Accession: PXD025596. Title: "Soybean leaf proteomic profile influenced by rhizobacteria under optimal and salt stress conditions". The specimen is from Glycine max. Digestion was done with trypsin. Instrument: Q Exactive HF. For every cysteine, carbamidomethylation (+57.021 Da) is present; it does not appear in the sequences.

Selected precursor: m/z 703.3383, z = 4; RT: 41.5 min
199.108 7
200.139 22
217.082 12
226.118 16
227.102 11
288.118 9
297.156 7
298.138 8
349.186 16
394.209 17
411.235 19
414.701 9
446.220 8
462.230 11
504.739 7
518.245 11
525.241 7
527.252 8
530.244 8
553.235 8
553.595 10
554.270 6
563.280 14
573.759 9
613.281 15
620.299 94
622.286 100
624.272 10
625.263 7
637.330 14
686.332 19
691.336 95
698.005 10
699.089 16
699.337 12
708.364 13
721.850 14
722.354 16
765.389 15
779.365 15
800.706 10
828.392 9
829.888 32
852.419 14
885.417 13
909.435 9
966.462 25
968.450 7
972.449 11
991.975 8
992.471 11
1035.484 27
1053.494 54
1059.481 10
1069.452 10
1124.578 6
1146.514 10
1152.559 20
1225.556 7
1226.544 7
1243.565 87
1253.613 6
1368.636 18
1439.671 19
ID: KGPQPEAGSGGSVTDAKPSSSGHAGTTADR (0.99)
PTMs: none
Monoisotopic mass: 2809.3227 Da
Cleavages seen: 22 of 29
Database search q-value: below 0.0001
Order not shown by the fragments: K1-Q4, P5-E6, T27-R30
Annotation: 199.11 = internal PE-CO, 200.14 = internal AK, 217.08 = internal TD, 226.12 = internal PQ, 227.10 = internal PE, 288.12 = internal TDA, 298.14 = internal PEA, 394.21 = b(4)-NH3+, 411.24 = b(4)+, 414.70 = y(8)++, 446.22 = b(10)-H2O++, 462.23 = y(4)+, 518.25 = b(12)-H2O++, 527.25 = b(12)++, 530.24 = y(11)++, 553.24 = internal PSSSGH, 553.60 = y(17)+++, 563.28 = y(5)+, 573.76 = y(12)++, 613.28 = y(13)-H2O++, 620.30 = y(6)+, 622.29 = y(13)++, 637.33 = b(6)+, 686.33 = y(14)++, 691.34 = y(7)+, 708.36 = b(7)+, 721.85 = y(15)++, 722.35 = y(15)++ isotope, 765.39 = b(8)+, 779.37 = y(16)++, 800.71 = y(26)+++, 828.39 = y(8)+, 829.89 = y(17)++, 852.42 = b(9)+, 885.42 = y(9)+, 909.44 = b(10)+, 966.46 = b(11)+, 972.45 = y(10)+, 991.98 = b(22)++, 992.47 = b(22)++ isotope, 1035.48 = b(12)-H2O+, 1053.49 = b(12)+, 1059.48 = y(11)+, 1146.51 = y(12)+, 1152.56 = b(13)+, 1225.56 = y(13)-H2O+, 1226.54 = y(13)-NH3+, 1243.57 = y(13)+, 1253.61 = b(14)+, 1368.64 = b(15)+, 1439.67 = b(16)+